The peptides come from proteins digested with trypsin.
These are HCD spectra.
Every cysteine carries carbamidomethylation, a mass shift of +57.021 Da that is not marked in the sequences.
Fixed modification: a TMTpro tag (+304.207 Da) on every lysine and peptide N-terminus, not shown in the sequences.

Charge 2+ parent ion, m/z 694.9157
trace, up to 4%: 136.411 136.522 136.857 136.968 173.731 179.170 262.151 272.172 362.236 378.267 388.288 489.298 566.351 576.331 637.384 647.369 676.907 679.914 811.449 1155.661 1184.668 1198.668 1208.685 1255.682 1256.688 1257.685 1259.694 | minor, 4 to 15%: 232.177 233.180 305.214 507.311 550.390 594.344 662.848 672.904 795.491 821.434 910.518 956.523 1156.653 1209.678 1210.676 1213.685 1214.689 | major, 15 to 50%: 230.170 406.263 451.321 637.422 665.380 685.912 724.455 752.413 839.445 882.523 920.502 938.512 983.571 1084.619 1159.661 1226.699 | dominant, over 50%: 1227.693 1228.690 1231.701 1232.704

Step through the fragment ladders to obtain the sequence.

Precursor record: m/z 694.9157 | charge 2+ | neutral mass 1387.817 Da.

The y-ion series, read from the C-terminus, with a start of 19.018 (water plus a proton):
y1 451.321: +432.303 = K(+304.21)
y2 550.390: +99.069 = V
y3 637.422: +87.032 = S
y4 724.455: +87.033 = S
y5 795.491: +71.036 = A
y6 882.523: +87.032 = S
y7 983.571: +101.048 = T
Subtract the last y ion from the whole peptide (MH+): 405.25 = T with the terminal +304.21

Beginning at a proton (1.007), read the b ions from the N-terminus:
b1 406.263: +405.256 = T with the terminal +304.21
b2 507.311: +101.048 = T
b3 594.344: +87.033 = S
b4 665.380: +71.036 = A
b5 752.413: +87.033 = S
b6 839.445: +87.032 = S
b7 938.512: +99.067 = V
The gap from the last b ion to the whole peptide (MH+, less water) is 432.30, which corresponds to K(+304.21)

The match is the peptide TTSASSVK. Its calculated mass is 1387.817 Da.

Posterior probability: 99%
Fragment matches: 305.214 cleaved tag; 378.267 a1; 406.263 b1; 451.321 y1; 489.298 b2-H2O; 507.311 b2; 550.390 y2; 566.351 a3; 576.331 b3-H2O; 594.344 b3; 637.384 a4; 637.422 y3; 647.369 b4-H2O; 665.380 b4; 685.912 parent-H2O++; 724.455 y4; 752.413 b5; 795.491 y5; 811.449 a6; 821.434 b6-H2O; 839.445 b6; 882.523 y6; 910.518 a7; 920.502 b7-H2O; 938.512 b7; 983.571 y7